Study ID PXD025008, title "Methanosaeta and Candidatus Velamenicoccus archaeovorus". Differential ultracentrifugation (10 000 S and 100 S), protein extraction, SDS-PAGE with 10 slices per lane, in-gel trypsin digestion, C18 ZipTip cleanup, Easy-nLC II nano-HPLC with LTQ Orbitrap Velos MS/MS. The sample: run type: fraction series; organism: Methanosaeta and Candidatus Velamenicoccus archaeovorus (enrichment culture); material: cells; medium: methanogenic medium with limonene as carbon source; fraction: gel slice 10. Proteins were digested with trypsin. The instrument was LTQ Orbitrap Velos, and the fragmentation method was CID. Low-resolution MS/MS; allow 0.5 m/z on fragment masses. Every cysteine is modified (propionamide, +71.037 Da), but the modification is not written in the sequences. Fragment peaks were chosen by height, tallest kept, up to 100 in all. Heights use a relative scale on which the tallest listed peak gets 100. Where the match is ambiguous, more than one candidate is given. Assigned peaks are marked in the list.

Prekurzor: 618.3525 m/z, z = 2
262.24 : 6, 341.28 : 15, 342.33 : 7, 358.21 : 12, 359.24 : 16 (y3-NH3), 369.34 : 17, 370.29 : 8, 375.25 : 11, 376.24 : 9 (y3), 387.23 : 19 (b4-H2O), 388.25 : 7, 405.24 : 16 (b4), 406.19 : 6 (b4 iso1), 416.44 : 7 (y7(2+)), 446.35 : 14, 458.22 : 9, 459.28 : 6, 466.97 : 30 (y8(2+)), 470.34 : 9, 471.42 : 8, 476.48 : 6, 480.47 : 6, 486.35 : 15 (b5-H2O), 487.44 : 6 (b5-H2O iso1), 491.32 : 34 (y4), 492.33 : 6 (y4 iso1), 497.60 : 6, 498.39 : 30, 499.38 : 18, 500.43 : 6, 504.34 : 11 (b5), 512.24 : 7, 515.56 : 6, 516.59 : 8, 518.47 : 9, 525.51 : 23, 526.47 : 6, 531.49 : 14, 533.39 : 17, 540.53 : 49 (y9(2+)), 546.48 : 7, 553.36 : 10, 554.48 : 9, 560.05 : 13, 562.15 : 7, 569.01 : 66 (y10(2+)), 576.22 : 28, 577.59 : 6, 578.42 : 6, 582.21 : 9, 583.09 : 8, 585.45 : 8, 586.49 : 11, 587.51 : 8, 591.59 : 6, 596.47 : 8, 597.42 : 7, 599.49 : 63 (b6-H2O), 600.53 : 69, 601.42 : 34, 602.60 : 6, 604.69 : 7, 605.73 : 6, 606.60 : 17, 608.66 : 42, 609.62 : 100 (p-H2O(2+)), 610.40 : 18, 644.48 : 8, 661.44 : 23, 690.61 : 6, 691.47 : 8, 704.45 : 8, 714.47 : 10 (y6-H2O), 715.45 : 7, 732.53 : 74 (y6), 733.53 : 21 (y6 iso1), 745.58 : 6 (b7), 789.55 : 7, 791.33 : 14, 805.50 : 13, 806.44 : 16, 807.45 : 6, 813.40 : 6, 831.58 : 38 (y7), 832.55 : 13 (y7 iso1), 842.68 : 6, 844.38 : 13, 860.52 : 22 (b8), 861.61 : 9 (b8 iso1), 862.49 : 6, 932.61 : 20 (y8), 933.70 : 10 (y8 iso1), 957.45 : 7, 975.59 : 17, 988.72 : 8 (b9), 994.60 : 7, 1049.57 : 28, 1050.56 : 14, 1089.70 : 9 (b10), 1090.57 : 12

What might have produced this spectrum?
{"VGFTVLKDQTK": 0.99}

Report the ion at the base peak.
What appears at m/z 609.62 is p-H2O(2+), namely the whole peptide after loss of water.

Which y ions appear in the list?
y3, y4, y6, y7, y8, y9 and y10.

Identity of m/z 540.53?
m/z 540.53 corresponds to y9(2+), i.e. the last 9 residues (FTVLKDQTK), charge 2+.

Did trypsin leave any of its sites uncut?
1; cleavage was missed after K7.